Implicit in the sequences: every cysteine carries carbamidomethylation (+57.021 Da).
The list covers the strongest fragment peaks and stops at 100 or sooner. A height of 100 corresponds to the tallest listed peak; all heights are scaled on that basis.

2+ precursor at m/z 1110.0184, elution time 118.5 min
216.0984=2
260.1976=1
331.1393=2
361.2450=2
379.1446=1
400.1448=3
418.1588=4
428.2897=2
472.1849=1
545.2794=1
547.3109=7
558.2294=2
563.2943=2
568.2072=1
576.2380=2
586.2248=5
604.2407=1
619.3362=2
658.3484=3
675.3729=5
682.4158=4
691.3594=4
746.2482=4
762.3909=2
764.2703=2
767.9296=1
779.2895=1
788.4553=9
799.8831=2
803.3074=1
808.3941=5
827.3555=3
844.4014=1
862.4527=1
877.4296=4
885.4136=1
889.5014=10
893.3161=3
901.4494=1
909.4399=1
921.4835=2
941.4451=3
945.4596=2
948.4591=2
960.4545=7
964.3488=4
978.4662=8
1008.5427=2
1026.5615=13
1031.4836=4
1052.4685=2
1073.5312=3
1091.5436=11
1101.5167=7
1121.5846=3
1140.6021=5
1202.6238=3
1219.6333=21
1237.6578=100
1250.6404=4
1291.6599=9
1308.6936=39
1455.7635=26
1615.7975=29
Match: NTDSWCFAPNHTLQGETLK
Certainty: high
Modifications: only the fixed ones
Chemical formula: C96H143N27O32S
Explained intensity: 70%
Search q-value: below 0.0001
Neutral mass: 2218.022 Da
Order taken from the database: N1-T2, D3-S4, G15-E16, L18-K19
Explained peaks: y11 at 1237.6578; y12 at 1308.6936; y14 at 1615.7975; y13 at 1455.7635; y9 at 1026.5615; y8 at 889.5014; y12-17 at 1291.6599; y7 at 788.4553; y5 at 547.3109; b5-18 at 586.2248; y6 at 675.3729; y14^2+ at 808.3941; y10 at 1140.6021; int. PNHTLQ at 691.3594; b4 at 418.1588; y6-17 at 658.3484; b4-18 at 400.1448; y11^2+ at 619.3362; b2 at 216.0984; y3 at 361.2450; y14-17^2+ at 799.8831; int. PNHTL at 563.2943; b6 at 764.2703; y9-18 at 1008.5427; b5 at 604.2407; y15^2+ at 901.4494; int. CFA at 379.1446; y2 at 260.1976

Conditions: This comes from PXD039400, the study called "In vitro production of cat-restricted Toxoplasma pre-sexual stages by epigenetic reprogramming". Organisms in this study: Homo sapiens and Toxoplasma gondii RH. Recorded for this sample: strain: RH AP2XII-1 mAID / AP2XI-2 mAID; material: infected human foreskin fibroblast cells; genotype: AP2XII-1 and AP2XI-2 conditional double knockdown (auxin-inducible degron); treatment: indole-3-acetic acid (AP2 depletion); time: 48 h; medium: DMEM with 10% fetal bovine serum. Proteins were cut into peptides with trypsin. The experiment used Q Exactive HF as its mass spectrometer.